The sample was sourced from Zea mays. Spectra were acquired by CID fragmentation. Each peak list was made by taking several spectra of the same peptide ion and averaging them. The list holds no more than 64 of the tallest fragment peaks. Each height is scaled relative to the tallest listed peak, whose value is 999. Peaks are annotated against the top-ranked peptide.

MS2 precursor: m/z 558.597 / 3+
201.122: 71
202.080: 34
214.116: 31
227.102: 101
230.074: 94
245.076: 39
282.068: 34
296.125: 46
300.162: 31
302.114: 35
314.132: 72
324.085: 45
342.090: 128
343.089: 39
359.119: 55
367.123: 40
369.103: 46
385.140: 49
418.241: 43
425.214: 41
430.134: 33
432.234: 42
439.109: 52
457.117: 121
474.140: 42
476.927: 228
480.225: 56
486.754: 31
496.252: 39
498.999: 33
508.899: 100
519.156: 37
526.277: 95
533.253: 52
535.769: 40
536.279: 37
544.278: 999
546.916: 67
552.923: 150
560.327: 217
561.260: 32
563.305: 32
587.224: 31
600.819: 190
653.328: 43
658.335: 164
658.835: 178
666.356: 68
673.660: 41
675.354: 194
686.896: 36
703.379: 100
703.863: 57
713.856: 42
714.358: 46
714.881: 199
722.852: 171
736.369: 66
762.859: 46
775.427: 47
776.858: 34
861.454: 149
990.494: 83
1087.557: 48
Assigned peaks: y4 560.327, y5 675.354, y7 861.454, y8 990.494, y9 1087.557, y9^2 544.278, y10^2 600.819, y11^2 658.335, y12^2 722.852, b2 230.074, b3 359.119, b4 474.140, b5 587.224, y2-17 201.122, y9-17^2 535.769, y12-18^2 713.856, b3-17 342.090, b4-17 457.117, a2 202.080, prec-17^3 552.923, int(PE) 227.102, int(ED) 245.076, int(PES-18) 296.125, int(DW) 302.114, int(PES) 314.132, b3-17+i 343.089, y9-17^2+i 536.279, y11^2+i 658.835, y12-18^2+i 714.358
Proposed peptides:
1. DNEDLPESVDWRAK (prob. 99%)
Modifications: none
Molecular formula: C71H108N20O27
Cleavages seen: 8 of 13
Stretches of unproven order: D1-N2, S8-V9, W11-K14